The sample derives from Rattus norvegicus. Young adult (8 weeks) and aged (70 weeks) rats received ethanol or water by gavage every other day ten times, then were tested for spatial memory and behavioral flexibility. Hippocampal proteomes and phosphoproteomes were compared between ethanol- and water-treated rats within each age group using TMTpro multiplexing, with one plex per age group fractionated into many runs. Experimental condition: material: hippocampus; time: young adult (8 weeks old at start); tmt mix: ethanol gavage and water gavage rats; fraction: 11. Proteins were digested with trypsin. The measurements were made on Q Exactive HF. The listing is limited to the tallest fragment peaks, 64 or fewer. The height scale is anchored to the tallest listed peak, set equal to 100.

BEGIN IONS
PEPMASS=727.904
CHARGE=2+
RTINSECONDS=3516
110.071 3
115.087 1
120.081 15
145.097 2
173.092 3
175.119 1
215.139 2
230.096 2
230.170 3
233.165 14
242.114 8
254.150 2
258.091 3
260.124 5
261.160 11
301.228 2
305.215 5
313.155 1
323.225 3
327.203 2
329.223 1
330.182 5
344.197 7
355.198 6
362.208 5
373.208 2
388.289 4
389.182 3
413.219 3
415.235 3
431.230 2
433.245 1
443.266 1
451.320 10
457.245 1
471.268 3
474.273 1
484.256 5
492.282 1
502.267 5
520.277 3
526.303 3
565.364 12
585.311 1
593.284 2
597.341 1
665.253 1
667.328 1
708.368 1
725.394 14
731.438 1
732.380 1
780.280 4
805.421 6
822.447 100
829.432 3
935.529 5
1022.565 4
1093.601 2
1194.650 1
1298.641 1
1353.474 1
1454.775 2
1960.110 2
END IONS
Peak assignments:
ion	m/z
y4	822.447
F immonium	120.081
y3	725.394
a2	233.165
y2	565.364
b2	261.160
y1	451.320
int TAS-H2O	242.114
b3-H2O	344.197
y4-NH3	805.421
b5-H2O	502.267
b3	362.208
y5	935.529
int TAS	260.124
intact tag	305.215
y6	1022.565
int TA	173.092
int PC[Carbamidomethyl]	258.091
b4-H2O	415.235
b5	520.277
int ITAS	373.208
int TA-CO	145.097
int PC[Carbamidomethyl]-CO	230.096
int IT	215.139
y7	1093.601
a5	492.282
y8	1194.650
b4	433.245
y3-NH3	708.368
Best candidate: FITASLPC[Carbamidomethyl]NK[TMTpro]
How sure: 0.99
Mods: carbamidomethylation on C8 and a TMTpro tag on K10
Chemical formula: C59[13C]7H108N14[15N]2O18S
Bond coverage: 8 of 9
Precursor neutral mass: 1453.793 Da